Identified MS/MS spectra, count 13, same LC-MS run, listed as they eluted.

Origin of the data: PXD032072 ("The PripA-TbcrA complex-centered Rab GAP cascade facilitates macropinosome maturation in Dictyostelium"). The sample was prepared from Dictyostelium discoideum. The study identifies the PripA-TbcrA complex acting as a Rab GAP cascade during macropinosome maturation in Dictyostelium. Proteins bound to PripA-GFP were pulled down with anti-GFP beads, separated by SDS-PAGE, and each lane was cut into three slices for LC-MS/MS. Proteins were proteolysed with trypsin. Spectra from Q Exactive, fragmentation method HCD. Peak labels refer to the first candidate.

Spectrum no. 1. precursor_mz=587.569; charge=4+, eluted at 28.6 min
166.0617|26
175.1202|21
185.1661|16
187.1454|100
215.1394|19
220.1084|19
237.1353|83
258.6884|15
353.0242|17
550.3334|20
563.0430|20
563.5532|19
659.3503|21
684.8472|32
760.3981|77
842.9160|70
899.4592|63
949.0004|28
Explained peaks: 175.12: y1, 659.35: y5, 760.40: y6, 684.85: y11(2+), 842.92: y14(2+), 899.46: y15(2+), 949.00: y16(2+), 237.14: b2, 550.33: b5, 187.15: internal TI-CO, 215.14: internal TI
Proposed sequence: VHTIVISTQHDEKVTNEQIR - fairly high, 90%

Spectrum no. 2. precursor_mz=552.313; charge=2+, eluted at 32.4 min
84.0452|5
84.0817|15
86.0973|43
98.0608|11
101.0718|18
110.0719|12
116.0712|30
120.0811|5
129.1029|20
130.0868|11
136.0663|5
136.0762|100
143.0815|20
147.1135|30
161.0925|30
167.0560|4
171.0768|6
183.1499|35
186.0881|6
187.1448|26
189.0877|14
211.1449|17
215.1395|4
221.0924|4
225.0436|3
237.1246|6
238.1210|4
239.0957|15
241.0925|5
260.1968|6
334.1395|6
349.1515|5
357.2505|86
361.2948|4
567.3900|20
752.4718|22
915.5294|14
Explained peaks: 147.11: y1, 260.20: y2, 357.25: y3, 567.39: y5, 752.47: y7, 915.53: y8, 189.09: b2, 129.10: y1-H2O, 130.09: y1-NH3, 171.08: b2-H2O, 334.14: b3-H2O, 161.09: a2, 183.15: internal PI-CO, 186.09: internal GQ, 211.14: internal PI, 221.09: internal YG, 349.15: internal YGQ, 84.05: Q-NH3 immonium, 84.08: K-NH3 immonium, 86.10: L/I immonium, 101.07: Q immonium, 136.08: Y immonium
Proposed sequence: STYGQPIPIK - high, 99%

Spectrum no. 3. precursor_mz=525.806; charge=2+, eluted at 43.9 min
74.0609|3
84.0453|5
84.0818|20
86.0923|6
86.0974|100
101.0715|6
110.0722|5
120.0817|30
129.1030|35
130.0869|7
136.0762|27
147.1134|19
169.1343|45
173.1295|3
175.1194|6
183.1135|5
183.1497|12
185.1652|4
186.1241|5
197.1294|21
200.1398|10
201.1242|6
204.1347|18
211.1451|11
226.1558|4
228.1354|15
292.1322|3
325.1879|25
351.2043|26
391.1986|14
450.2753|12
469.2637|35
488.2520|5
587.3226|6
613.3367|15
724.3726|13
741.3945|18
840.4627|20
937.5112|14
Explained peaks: 147.11: y1, 204.13: y2, 351.20: y3, 450.28: y4, 613.34: y5, 741.39: y6, 840.46: y7, 937.51: y8, 469.26: y8(2+), 211.15: b2, 129.10: y1-H2O, 130.09: y1-NH3, 186.12: y2-H2O, 724.37: y6-NH3, 183.15: a2, 169.13: internal PV-CO, 197.13: internal PV, 200.14: internal VQ-CO, 228.14: internal VQ, 292.13: internal QY, 325.19: internal PVQ, 391.20: internal VQY, 488.25: internal PVQY, 587.32: internal PVQYV, 84.05: Q-NH3 immonium, 84.08: K-NH3 immonium, 86.10: L/I immonium, 101.07: Q immonium, 120.08: F immonium, 136.08: Y immonium
Proposed sequence: IPVQYVFGK - high, 99%

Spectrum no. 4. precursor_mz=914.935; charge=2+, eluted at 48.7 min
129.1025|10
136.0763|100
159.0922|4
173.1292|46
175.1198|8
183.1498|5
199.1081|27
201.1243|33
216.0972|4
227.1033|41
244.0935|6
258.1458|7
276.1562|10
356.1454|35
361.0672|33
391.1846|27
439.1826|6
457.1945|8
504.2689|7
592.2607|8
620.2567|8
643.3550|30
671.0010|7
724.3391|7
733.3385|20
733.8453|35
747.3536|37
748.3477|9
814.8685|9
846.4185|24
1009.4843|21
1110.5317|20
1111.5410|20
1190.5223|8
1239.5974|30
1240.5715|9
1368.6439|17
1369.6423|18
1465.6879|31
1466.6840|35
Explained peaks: 276.16: y2, 391.18: y3, 504.27: y4, 747.35: y6, 846.42: y7, 1009.48: y8, 1110.53: y9, 1465.69: y12, 733.34: y12(2+), 814.87: y13(2+), 201.12: b2, 129.10: y1-H2O, 258.15: y2-H2O, 724.34: y12-H2O(2+), 173.13: a2, 199.11: internal PE-CO, 216.10: internal NE-CO, 227.10: internal PE, 244.09: internal NE, 356.15: internal PEE, 457.19: internal PEET, 620.26: internal PEETY, 136.08: Y immonium, 733.85: y12(2+)+i, 1111.54: y9+i, 1466.68: y12+i
Proposed sequence: SLYPEETYVNEIDEK - high, 99%

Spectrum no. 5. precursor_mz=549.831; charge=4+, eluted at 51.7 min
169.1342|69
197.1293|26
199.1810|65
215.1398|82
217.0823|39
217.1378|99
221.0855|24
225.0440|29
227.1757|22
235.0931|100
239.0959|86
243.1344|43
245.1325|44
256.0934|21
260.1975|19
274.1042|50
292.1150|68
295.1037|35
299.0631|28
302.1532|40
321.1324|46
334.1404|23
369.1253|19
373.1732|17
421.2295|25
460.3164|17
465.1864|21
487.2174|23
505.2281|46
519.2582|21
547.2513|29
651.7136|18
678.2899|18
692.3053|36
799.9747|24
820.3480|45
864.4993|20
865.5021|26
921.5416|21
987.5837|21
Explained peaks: 260.20: y2, 460.32: y4, 987.58: y9, 799.97: y14(2+), 864.50: y15(2+), 227.18: b2, 199.18: a2
Proposed sequence: ILELEEQLKLKDNAVTVIK - fairly high, 90%

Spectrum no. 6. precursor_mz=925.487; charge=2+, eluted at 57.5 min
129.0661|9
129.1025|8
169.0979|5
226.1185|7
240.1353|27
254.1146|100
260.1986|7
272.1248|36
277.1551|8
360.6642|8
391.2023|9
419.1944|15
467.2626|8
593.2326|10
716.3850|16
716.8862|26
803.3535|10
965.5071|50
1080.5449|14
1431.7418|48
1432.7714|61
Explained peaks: 260.20: y2, 965.51: y8, 716.39: y13(2+), 272.12: b2, 419.19: b3, 129.10: y1-H2O, 254.11: b2-H2O, 391.20: a3, 169.10: internal PA, 240.14: internal PAA, 467.26: internal PAALN, 593.23: internal PHQDD, 716.89: y13(2+)+i
Proposed sequence: [+42.0106]-TQFPAALNPHQDDILK - fairly high, 90%

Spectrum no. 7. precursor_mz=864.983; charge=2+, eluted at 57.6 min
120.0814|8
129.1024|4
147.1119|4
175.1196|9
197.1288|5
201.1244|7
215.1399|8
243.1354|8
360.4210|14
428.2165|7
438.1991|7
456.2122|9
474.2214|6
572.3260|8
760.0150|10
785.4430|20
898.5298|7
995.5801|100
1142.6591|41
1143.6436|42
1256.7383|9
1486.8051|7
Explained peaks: 175.12: y1, 785.44: y6, 898.53: y7, 995.58: y8, 1142.66: y9, 1486.81: y13, 243.14: b2, 474.22: b5, 456.21: b5-H2O, 215.14: a2, 201.12: internal SI, 120.08: F immonium
Proposed sequence: IEGSSIFPIHNVFIR - high, 99%

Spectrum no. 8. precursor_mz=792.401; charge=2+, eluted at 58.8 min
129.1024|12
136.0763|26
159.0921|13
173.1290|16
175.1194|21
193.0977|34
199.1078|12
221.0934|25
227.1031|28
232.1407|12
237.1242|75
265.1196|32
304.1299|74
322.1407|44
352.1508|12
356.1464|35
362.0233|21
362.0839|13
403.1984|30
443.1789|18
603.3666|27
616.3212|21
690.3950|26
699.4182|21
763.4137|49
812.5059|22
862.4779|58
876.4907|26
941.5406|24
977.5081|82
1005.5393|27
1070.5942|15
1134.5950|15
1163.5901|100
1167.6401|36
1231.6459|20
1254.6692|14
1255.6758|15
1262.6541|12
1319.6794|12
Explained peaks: 175.12: y1, 603.37: y5, 690.40: y6, 862.48: y8, 977.51: y9, 1163.59: y10, 1262.65: y11, 221.09: b2, 322.14: b3, 304.13: b3-H2O, 403.20: b4-H2O, 193.10: a2, 136.08: Y immonium, 159.09: W immonium
Proposed sequence: GYTVWDATSPAFIR - high, 99%
Probable co-eluting peptide: TYSPEEISAM[+15.9949]ILGR (2+, m/z 791.90): 232.14: y2, 265.12: b2, 352.15: b3, 763.41: y7, 1005.54: y9, 1231.65: y11

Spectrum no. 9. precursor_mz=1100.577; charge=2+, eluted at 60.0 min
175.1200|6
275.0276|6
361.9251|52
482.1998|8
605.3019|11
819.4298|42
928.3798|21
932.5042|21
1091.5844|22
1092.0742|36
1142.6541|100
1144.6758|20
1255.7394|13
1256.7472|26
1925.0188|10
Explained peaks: 175.12: y1, 605.30: y5, 819.43: y7, 932.50: y8, 1142.65: y10, 1255.74: y11, 1925.02: y18, 928.38: b9-NH3, 1091.58: prec-H2O(2+), 1092.07: prec-NH3(2+)
Proposed sequence: QFGPSANNELPLITLSSQQR - fairly high, 90%

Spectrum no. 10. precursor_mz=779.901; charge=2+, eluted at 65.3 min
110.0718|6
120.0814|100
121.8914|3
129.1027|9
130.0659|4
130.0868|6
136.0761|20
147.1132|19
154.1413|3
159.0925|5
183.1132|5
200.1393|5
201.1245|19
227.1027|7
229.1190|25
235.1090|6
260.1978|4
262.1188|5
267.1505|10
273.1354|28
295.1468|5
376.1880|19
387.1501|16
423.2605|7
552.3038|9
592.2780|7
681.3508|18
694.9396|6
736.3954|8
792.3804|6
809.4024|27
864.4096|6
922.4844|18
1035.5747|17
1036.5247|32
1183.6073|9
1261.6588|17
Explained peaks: 147.11: y1, 260.20: y2, 423.26: y3, 552.30: y4, 681.35: y5, 809.40: y6, 922.48: y7, 1036.52: y8, 1183.61: y9, 229.12: b2, 376.19: b3, 129.10: y1-H2O, 130.09: y1-NH3, 792.38: y6-NH3, 201.12: a2, 262.12: internal FN, 267.15: internal FF-CO, 295.15: internal FF, 387.15: internal QEE, 120.08: F immonium, 136.08: Y immonium
Proposed sequence: LDFFNIQEEYIK - high, 99%

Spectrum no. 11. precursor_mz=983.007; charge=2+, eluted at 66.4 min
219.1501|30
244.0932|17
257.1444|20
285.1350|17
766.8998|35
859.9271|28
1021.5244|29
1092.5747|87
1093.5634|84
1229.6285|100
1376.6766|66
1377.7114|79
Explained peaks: 1021.52: y8, 1092.57: y9, 1229.63: y10, 1376.68: y11, 766.90: y13(2+), 859.93: y15(2+), 219.15: a2, 244.09: internal NE, 285.14: internal FH
Proposed sequence: FVADGVFHAELNELFTR - fairly high, 90%

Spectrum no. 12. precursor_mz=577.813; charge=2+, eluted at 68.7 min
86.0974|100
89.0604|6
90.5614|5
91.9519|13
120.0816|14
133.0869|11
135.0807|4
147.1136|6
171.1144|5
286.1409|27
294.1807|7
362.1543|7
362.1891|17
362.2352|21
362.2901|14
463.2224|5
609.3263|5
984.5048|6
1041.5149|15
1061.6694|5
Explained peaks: 147.11: y1, 294.18: y2, 609.33: y5, 984.50: y8, 1041.51: y9, 171.11: b2, 286.14: b3, 463.22: internal DLFS, 86.10: L/I immonium, 120.08: F immonium
Proposed sequence: IGDLFSDIFK - high, 99%

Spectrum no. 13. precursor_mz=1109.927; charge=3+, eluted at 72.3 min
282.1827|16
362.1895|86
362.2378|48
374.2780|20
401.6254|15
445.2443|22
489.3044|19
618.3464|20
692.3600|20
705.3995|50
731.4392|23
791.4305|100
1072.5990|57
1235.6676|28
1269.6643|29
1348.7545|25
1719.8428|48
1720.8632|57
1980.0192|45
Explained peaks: 374.28: y3, 489.30: y4, 618.35: y5, 1719.84: y15, 692.36: b6, 791.43: b7, 1072.60: b10, 1235.67: b11, 1348.75: b12, 282.18: internal PLA, 445.24: internal PLAY, 705.40: internal PLAYLF
Proposed sequence: KYESIAVPLAYLFIDSTQDNTQVLEDVKK - fairly high, 90%